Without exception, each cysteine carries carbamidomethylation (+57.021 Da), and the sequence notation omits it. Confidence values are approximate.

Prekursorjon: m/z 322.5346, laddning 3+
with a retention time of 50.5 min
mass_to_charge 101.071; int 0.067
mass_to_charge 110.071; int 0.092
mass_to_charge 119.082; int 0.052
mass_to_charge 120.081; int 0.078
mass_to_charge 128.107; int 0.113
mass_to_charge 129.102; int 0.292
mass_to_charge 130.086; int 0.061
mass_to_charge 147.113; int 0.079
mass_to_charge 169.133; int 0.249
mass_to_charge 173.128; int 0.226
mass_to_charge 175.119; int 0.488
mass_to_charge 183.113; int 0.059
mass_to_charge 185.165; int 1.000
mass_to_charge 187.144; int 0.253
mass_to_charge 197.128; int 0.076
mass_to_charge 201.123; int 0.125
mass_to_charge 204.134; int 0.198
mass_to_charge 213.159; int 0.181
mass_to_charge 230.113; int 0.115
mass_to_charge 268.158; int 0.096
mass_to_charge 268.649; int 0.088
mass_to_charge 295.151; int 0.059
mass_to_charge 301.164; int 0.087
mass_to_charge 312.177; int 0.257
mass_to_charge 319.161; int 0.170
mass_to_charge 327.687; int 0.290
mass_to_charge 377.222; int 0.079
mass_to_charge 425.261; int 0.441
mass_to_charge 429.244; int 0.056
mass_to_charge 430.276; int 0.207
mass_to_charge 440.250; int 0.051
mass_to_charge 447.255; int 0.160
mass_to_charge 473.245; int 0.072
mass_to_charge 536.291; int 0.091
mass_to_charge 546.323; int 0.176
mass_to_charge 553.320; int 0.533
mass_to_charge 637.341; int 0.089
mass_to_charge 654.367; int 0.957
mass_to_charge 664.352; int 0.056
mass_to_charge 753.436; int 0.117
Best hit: VIVTQLHR
ID confidence: 99%
Alternative assignments: none found
Modifications: none | Precursor mass error: +0.2 ppm | Intensity explained: 67% | Neutral mass: 964.582 Da
Marked peaks:
mz,ion
175.119,y1
312.177,y2
425.261,y3
553.320,y4
654.367,y5
327.687,y5^2
753.436,y6
377.222,y6^2
213.159,b2
295.151,y2-NH3
536.291,y4-NH3
268.649,y4-NH3^2
637.341,y5-NH3
185.165,a2
173.128,VT-CO internal
183.113,VT-H2O internal
201.123,VT internal
230.113,TQ internal
101.071,immonium Q
110.071,immonium H

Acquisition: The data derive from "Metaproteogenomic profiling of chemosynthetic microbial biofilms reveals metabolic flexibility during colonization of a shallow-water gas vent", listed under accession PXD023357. Sample details: organism: microbial mat metagenome (Epsilon- and Gammaproteobacteria); material: filamentous microbial biofilm; setting: shallow-water marine gas vent, about 3 m depth; extract: total protein, Laemmli buffer and urea, in-gel trypsin digest; method: label-free nanoLC-MS/MS, C18, Q Exactive HF, data-dependent acquisition. Digestion was done with trypsin.